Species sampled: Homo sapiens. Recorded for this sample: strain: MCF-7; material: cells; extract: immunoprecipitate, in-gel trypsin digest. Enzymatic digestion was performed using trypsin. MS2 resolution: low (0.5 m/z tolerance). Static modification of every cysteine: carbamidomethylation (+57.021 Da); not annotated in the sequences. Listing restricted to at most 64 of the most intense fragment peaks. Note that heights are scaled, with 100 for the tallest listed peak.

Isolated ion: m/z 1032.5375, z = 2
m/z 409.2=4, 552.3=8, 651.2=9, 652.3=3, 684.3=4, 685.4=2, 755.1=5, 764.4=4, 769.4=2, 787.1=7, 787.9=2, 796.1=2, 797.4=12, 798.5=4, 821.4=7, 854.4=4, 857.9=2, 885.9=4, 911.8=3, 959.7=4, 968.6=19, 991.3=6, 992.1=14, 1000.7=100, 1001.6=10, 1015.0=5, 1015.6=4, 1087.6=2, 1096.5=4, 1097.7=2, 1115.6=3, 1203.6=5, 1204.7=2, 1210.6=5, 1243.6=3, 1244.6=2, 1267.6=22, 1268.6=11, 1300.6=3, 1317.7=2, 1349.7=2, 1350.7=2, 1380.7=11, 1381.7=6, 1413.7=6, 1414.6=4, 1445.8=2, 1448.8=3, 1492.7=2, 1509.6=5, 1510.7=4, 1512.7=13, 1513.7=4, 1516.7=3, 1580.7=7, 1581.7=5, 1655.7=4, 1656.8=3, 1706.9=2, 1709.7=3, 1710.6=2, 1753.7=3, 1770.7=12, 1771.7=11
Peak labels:
  409.2 y3
  552.3 y4
  651.2 y5
  652.3 y5 13C
  684.3 b6
  685.4 b6 13C
  764.4 y6
  769.4 a7
  797.4 b7
  798.5 b7 13C
  821.4 y7
  854.4 b8
  885.9 b16^2
  968.6 b9
  1087.6 a10
  1096.5 y9
  1115.6 b10
  1210.6 y10
  1243.6 b11
  1244.6 b11 13C
  1267.6 y11
  1268.6 y11 13C
  1300.6 b12
  1380.7 y12
  1381.7 y12 13C
  1413.7 b13
  1414.6 b13 13C
  1492.7 y13-17
  1509.6 y13
  1510.7 y13 13C
  1512.7 b14
  1513.7 b14 13C
  1580.7 y14
  1581.7 y14 13C
  1655.7 b15
  1656.8 b15 13C
  1709.7 y15
  1710.6 y15 13C
  1770.7 b16
  1771.7 b16 13C
ID: LKLEAELGNM[+15.9949]QGLVE[+14.0157]DFK
Confidence in the match: probable
PTMs: oxidation on M10 and methylation on E15; Error: -0.2 ppm; Intensity explained: 56%; Protein's organism: Homo sapiens